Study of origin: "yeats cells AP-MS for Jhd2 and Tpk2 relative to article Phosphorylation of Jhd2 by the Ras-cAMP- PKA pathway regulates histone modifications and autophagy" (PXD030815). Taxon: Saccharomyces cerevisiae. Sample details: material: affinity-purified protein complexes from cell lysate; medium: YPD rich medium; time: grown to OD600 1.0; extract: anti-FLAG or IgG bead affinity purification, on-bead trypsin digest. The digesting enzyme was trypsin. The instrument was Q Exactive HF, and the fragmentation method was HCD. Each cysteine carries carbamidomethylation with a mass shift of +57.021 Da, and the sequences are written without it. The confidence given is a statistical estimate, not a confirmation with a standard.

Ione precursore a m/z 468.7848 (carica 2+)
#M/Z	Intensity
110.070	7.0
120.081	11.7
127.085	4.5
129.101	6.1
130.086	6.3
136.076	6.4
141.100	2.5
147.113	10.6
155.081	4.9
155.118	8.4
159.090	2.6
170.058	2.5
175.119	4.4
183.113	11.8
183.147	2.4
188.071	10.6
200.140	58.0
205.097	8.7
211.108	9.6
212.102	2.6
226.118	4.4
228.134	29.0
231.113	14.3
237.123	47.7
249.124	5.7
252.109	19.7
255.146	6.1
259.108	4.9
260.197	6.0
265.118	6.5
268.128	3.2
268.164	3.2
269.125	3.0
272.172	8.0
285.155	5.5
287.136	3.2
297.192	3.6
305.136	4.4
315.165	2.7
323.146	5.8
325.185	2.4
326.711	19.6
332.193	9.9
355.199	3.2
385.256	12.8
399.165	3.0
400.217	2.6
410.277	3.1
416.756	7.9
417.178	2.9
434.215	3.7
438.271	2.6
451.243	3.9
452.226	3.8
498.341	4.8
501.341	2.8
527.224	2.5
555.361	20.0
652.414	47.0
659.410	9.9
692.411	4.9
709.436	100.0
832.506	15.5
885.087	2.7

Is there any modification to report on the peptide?
None to report.

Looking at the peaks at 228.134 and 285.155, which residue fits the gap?
gap=57.021; residue=glycine (G); residue mass=57.021

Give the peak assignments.
y1 +R 175.119
y2 +P 272.172
y3 +L 385.256
y4 +I 498.341
y5 +G 555.361
y6 +P 652.414
y6^2 326.711
y7 +G 709.436
b2 +NL 228.134
b3 +G 285.155
y2-17 255.146
y7-17 692.411
b2-17 211.108
b3-17 268.128
a2 200.140
int GP-28 127.085
int GP 155.081
int GPG 212.102
int LGP 268.164
int LGPG 325.185

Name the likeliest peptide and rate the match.
1) NLGPGILPR - 99%

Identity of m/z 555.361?
That peak, m/z 555.361, is y5: the last 5 residues (GILPR), charge 1+.

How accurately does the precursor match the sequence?
Error in ppm: -0.2 (calculated m/z 468.7849).